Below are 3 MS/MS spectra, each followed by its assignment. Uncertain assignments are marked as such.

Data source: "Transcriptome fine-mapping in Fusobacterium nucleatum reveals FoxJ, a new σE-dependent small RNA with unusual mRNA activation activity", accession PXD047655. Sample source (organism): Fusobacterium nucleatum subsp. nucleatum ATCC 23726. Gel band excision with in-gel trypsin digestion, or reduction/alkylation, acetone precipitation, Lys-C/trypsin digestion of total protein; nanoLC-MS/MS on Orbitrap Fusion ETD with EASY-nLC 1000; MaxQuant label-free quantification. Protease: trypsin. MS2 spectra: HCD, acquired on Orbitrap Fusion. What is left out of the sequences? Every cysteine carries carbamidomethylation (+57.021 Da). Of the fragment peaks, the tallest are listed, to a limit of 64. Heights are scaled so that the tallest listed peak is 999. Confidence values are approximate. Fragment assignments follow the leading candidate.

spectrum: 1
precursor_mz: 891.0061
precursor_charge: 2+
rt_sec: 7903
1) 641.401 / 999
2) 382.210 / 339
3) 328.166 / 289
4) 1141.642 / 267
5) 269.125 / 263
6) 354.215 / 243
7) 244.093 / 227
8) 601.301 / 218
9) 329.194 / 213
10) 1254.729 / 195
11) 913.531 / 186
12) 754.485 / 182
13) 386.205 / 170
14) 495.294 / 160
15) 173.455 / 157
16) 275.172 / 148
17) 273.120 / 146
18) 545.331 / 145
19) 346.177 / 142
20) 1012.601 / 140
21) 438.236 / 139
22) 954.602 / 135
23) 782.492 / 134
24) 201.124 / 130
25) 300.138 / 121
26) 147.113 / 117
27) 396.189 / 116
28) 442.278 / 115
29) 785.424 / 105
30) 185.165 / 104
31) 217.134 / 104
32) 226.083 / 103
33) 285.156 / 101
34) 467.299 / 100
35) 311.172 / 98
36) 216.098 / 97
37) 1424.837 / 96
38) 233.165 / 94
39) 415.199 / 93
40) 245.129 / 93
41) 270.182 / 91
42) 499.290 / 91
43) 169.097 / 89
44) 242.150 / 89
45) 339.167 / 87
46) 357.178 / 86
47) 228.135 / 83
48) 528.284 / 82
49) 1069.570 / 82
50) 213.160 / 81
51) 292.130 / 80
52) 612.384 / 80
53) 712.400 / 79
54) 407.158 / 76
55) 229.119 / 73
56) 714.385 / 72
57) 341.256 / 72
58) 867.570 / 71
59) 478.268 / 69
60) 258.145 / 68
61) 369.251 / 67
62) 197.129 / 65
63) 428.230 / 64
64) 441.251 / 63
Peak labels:
m/z 329.19: y3 +PGR
m/z 442.28: y4 +L
m/z 612.38: y6 +AV
m/z 782.49: y8 +GL
m/z 913.53: y9 +M
m/z 1012.60: y10 +V
m/z 1141.64: y11 +E
m/z 1254.73: y12 +I
m/z 1424.84: y14 +GL
m/z 244.09: b2 +EN
m/z 357.18: b3 +I
m/z 226.08: b2-H2O
m/z 339.17: b3-H2O
m/z 396.19: b4-H2O
m/z 216.10: a2
m/z 242.15: int. GLA
m/z 285.16: int. NIG
Matches:
1. ENIGLIEVMGLAVLPGR	99%
Modified residues: none; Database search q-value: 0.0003; Precursor neutral mass: 1779.998 Da

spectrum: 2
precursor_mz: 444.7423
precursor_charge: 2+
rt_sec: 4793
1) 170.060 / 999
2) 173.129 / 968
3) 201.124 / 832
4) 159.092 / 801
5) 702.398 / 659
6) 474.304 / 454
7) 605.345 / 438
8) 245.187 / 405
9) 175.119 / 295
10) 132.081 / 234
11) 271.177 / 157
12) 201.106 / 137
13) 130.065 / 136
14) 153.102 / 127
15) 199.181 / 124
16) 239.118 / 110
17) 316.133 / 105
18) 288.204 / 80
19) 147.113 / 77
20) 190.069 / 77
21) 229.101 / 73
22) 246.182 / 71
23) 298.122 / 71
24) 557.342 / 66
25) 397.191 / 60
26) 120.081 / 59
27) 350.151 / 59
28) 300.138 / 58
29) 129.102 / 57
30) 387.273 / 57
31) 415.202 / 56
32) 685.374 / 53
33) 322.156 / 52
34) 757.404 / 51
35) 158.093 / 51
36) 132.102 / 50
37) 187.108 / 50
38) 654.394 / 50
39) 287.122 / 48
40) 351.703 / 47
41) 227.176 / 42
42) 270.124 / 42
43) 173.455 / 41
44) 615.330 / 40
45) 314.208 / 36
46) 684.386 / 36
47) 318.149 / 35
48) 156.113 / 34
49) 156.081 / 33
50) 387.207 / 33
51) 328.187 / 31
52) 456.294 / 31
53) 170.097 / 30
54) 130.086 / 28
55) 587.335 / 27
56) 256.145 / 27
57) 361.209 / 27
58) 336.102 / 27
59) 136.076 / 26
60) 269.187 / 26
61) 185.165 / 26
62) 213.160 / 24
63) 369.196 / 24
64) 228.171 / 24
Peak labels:
m/z 175.12: y1 +R
m/z 288.20: y2 +L
m/z 387.27: y3 +V
m/z 474.30: y4 +S
m/z 605.35: y5 +M
m/z 702.40: y6 +P
m/z 351.70: y6²⁺
m/z 158.09: y1-NH3
m/z 271.18: y2-NH3
m/z 456.29: y4-H2O
m/z 587.34: y5-H2O
m/z 684.39: y6-H2O
m/z 685.37: y6-NH3
m/z 256.15: a2
m/z 298.12: int. PMS-H2O
m/z 300.14: int. MSV-H2O
m/z 316.13: int. PMS
m/z 318.15: int. MSV
m/z 415.20: int. PMSV
m/z 159.09: W immonium
Matches:
1. WPMSVLR	50%
2. WPMSVIR	50%
The I/L forms fit the peaks equally well.
Precursor neutral mass: 887.470 Da

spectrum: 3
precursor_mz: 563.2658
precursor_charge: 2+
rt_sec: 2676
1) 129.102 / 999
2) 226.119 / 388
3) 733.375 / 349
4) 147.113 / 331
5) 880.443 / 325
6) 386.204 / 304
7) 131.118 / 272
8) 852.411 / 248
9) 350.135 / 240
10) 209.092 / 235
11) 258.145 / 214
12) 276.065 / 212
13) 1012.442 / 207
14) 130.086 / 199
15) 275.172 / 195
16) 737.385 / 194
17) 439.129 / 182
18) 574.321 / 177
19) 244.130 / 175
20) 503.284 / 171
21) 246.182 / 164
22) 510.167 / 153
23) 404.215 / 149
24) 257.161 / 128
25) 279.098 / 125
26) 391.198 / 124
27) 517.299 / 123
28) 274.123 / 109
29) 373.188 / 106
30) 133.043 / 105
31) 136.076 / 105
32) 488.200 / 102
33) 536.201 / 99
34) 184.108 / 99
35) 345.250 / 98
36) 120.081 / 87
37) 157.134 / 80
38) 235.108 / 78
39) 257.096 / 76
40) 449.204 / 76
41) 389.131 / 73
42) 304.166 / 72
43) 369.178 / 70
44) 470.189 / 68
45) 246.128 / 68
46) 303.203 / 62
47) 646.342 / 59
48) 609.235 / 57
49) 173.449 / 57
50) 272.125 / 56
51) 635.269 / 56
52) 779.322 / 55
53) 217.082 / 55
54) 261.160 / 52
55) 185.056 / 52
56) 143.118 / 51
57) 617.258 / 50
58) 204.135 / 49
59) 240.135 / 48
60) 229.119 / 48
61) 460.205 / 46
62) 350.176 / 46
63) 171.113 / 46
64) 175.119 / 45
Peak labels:
m/z 147.11: y1 +K
m/z 275.17: y2 +Q
m/z 404.22: y3 +E
m/z 503.28: y4 +V
m/z 574.32: y5 +A
m/z 737.39: y6 +Y
m/z 852.41: y7 +D
m/z 1012.44: y8 +C
m/z 274.12: b2 +IC
m/z 129.10: y1-H2O
m/z 130.09: y1-NH3
m/z 257.16: y2-H2O
m/z 258.15: y2-NH3
m/z 386.20: y3-H2O
m/z 246.13: a2
m/z 350.14: int. DYA
m/z 439.13: int. CDY
m/z 449.20: int. DYAV
m/z 510.17: int. CDYA
m/z 133.04: C(cam) immonium
m/z 136.08: Y immonium
Matches:
1. ICDYAVEQK	99%
Modified residues: only the fixed ones; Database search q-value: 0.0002; Precursor neutral mass: 1124.517 Da
Probably co-isolated: DKFSEGDVVK, 2+, precursor 562.29. Ions: b2 244.13, y2 246.18, y3 345.25, b3 391.20, y5 517.30, y6 646.34, y7 733.38, b7 779.32, y8 880.44